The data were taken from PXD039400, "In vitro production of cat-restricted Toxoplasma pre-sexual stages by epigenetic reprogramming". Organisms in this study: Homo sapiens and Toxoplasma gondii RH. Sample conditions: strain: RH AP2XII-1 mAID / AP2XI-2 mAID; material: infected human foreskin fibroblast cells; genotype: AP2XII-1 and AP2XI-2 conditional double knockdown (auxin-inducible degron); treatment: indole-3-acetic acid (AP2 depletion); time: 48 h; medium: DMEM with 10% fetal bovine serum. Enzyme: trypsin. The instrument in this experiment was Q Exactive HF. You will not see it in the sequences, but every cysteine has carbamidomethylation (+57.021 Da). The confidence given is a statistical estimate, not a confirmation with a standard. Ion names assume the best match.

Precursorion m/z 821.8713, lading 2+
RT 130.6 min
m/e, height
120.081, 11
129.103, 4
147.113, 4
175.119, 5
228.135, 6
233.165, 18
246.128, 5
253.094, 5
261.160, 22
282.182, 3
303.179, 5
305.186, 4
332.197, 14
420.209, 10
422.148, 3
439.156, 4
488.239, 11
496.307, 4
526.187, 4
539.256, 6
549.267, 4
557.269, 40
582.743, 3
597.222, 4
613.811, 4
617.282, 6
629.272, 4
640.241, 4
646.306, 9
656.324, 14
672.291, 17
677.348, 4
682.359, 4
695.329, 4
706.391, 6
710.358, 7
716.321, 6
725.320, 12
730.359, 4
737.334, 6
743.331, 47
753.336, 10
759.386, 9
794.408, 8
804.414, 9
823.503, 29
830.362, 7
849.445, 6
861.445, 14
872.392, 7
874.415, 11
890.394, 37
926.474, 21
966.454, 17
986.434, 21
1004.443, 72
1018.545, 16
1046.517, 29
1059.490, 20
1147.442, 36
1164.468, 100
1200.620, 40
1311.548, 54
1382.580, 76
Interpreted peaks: 147.11 y1, 305.19 y3, 420.21 y4, 557.27 y5, 672.29 y6, 743.33 y7, 890.39 y8, 1004.44 y9, 1164.47 y10, 582.74 y10(2+), 1311.55 y11, 1382.58 y12, 261.16 b2, 332.20 b3, 753.34 b6, 129.10 y1-H2O, 539.26 y5-H2O, 725.32 y7-H2O, 872.39 y8-H2O, 986.43 y9-H2O, 1147.44 y10-NH3, 233.17 a2, 253.09 int. DH, 422.15 int. FCN, 439.16 int. ADHD, 120.08 immonium F
Proposed peptide: LFAFCNFADHDSAK
Confidence in the match: 0.99
Not ruled out: none in contention
PTMs: only the fixed ones
Chemical formula: C74H103N19O22S
Theoretical neutral mass: 1641.7246 Da
Error: +2.1 ppm
Intensity explained: 63%
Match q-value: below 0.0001
Order not fixed by the main ion series: L1-F2, S12-A13